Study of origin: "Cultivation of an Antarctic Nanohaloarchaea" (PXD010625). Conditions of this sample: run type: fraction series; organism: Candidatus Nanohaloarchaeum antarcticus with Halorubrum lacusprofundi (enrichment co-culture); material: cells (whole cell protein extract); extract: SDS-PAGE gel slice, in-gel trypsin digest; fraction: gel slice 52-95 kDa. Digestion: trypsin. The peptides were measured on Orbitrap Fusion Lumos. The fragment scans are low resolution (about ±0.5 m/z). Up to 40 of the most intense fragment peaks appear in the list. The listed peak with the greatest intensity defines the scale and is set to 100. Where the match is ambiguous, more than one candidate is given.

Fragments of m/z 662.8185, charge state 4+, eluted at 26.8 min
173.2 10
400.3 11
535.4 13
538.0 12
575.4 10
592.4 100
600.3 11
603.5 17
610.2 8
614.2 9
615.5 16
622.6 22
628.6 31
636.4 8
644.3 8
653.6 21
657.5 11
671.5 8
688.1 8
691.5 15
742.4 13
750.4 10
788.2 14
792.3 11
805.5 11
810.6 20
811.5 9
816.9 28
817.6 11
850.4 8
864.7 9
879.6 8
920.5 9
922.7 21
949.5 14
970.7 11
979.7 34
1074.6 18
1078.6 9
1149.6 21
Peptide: TVEMH[Carbamidomethyl]HEEVPKAEPGDNVGFNVR, 10%; else TVEMHH[Carbamidomethyl]EEVPKAEPGDNVGFNVR, 10%; else [Carbamidomethyl]-TVEMHHEEVPKAEPGDNVGFNVR, 10%
Assigned peaks, assuming the first: 173.2 = a2, 535.4 = y4, 538.0 = y10^2, 575.4 = b9^2 or y5-17, 592.4 = y5, 653.6 = b17^3, 688.1 = b11^2, 691.5 = y6, 750.4 = y14^2, 788.2 = b13^2, 792.3 = b6, 805.5 = y7, 816.9 = y21^3, 864.7 = y16^2, 920.5 = y8, 922.7 = b16^2, 970.7 = b17-18^2, 979.7 = b17^2, 1074.6 = y10, 1149.6 = b9